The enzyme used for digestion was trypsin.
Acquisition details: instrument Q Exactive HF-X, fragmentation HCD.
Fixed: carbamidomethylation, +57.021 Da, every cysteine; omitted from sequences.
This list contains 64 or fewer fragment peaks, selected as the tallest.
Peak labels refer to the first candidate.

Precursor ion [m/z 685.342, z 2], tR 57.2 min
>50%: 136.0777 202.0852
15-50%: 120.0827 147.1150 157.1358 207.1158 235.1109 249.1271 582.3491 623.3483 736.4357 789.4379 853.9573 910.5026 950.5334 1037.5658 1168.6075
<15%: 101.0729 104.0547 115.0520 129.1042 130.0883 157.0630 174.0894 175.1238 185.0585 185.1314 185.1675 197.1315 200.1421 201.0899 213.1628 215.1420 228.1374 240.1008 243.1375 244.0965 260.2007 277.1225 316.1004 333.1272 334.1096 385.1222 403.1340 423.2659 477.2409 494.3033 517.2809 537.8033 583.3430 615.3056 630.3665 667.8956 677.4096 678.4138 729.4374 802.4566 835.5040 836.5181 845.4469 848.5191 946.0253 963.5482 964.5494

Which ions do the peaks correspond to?
202.0852 -> b2, 136.0777 -> Imm-Y, 1037.5658 -> y9, 207.1158 -> int. AY-CO, 235.1109 -> int. AY, 736.4357 -> y6, 147.1150 -> y1, 950.5334 -> y8, 623.3483 -> y5, 1168.6075 -> y10, 494.3033 -> y4, 835.5040 -> y7, 185.0585 -> b2-NH3, 104.0547 -> Imm-M, 130.0883 -> y1-NH3, 423.2659 -> y3, 333.1272 -> b3, 129.1042 -> y1-H2O, 243.1375 -> int. IE, 185.1675 -> int. VI-CO, 316.1004 -> b3-NH3, 260.2007 -> y2, 213.1628 -> int. VI, 174.0894 -> a2, 215.1420 -> int. IE-CO, 201.0899 -> int. EA, 334.1096 -> int. MSD, 403.1340 -> b4-NH3, 477.2409 -> int. IEAY

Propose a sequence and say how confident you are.
SNMSDVIEAYIK
Certainty: good
Alternative assignments: n/a

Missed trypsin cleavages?
None were missed.

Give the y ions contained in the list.
y1, y2, y3, y4, y5, y6, y7, y8, y9 and y10.